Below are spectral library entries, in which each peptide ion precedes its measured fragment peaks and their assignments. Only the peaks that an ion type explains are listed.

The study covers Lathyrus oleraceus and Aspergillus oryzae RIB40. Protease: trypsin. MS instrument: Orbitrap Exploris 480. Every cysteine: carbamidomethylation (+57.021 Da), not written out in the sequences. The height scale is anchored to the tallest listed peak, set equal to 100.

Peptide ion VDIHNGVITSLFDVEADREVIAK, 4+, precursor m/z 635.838
120.081	29	imm F
129.102	26	y1-H2O
130.087	13	y1-NH3
147.113	29	y1
161.093	9	int(TS-CO)
187.109	10	a2
189.087	7	int(TS)
200.141	9	y2-H2O
201.124	14	y2-NH3
215.102	8	b2
218.150	40	y2
331.235	11	y3
465.246	9	b4
475.260	7	b9²⁺
509.773	10	b10-H2O²⁺
515.786	10	y9²⁺
565.314	25	y10²⁺
579.286	9	b5
622.828	34	y11²⁺
696.364	100	y12²⁺
707.388	14	a7
735.380	96	b7
752.904	32	y13²⁺
796.422	52	y14²⁺
846.944	54	y15²⁺
848.461	28	b8
901.514	10	y8
903.499	14	y16²⁺
931.508	7	b9-H2O
1018.525	10	b10-H2O
1030.552	16	y9
1244.649	8	y11
1374.695	9	y12-NH3
1391.728	9	y12
Confidence: almost certain

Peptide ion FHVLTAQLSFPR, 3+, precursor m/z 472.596
120.081	17	imm F
158.093	2	y1-NH3
175.119	11	y1
183.114	2	int(LS-H2O)
200.104	5	int(AQ)
201.124	2	int(LS)
237.135	3	int(HV)
253.640	2	y4²⁺
255.145	21	y2-NH3
257.138	2	a2
272.172	23	y2
285.135	27	b2
290.667	3	b5-H2O²⁺
326.184	8	b6-H2O²⁺
335.191	4	b6²⁺
365.206	8	y6-H2O²⁺
384.203	30	b3
419.239	21	y3
488.263	3	y4-H2O
497.287	9	b4
506.272	100	y4
580.325	22	b5-H2O
598.336	15	b5
601.351	3	y5-H2O
619.357	52	y5
641.378	3	a6
651.364	19	b6-H2O
669.373	16	b6
730.391	18	y6-NH3
747.415	7	y6
779.415	2	b7-H2O
797.432	16	b7
Confidence: almost certain

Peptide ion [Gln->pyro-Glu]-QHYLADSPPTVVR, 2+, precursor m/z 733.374
136.076	13	imm Y
175.119	8	y1
221.103	18	a2
249.098	87	b2
274.189	6	y2
384.165	13	a3
412.162	100	b3
497.251	16	a4
525.246	43	b4
571.360	7	y5
596.283	19	b5
668.411	47	y6
711.313	19	b6
724.369	7	p-H2O²⁺
755.441	76	y7
798.341	7	b7
870.471	64	y8
941.505	86	y9
1054.593	45	y10
1217.644	22	y11
Confidence: almost certain

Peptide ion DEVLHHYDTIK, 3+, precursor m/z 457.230
129.102	32	y1-H2O
130.086	37	y1-NH3
136.076	15	imm Y
147.113	46	y1
215.139	8	int(TI)
217.082	100	a2
223.156	7	int(LH-CO)
245.077	58	b2
251.150	21	int(LH)
260.197	6	y2
275.125	9	int(HH)
344.148	12	b3
350.220	13	int(VLH)
361.245	15	y3
388.211	5	int(LHH)
388.701	23	y6²⁺
416.158	6	int(HYD)
448.227	5	y7-H2O²⁺
476.275	10	y4
505.226	6	b8²⁺
513.772	38	y8²⁺
546.746	10	b9-H2O²⁺
553.214	5	int(HHYD)
563.306	45	y9²⁺
618.831	9	y10-H2O²⁺
639.337	24	y5
776.394	59	y6
913.463	12	y7
Confidence: almost certain

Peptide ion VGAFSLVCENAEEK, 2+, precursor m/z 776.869
120.081	54	imm F
129.102	20	a2
130.086	9	y1-NH3
147.113	12	y1
157.097	43	b2
191.118	8	int(AF-CO)
219.112	8	int(AF)
228.134	56	b3
258.146	9	y2-H2O
347.208	24	a4
375.207	7	b4
387.188	8	y3-H2O
405.200	7	y3
434.239	5	a5
444.222	7	b5-H2O
462.236	6	b5
475.159	5	int(CENA)
476.241	18	y4
557.312	6	b6-H2O
573.259	5	y5-NH3
575.316	10	b6
719.328	16	y6
768.364	5	p-NH3²⁺
862.332	6	y7-NH3
879.349	98	y7
978.419	100	y8
1091.503	44	y9
1160.537	6	y10-H2O
1161.520	7	y10-NH3
1178.535	84	y10
1325.606	22	y11
1453.676	15	y13
Confidence: almost certain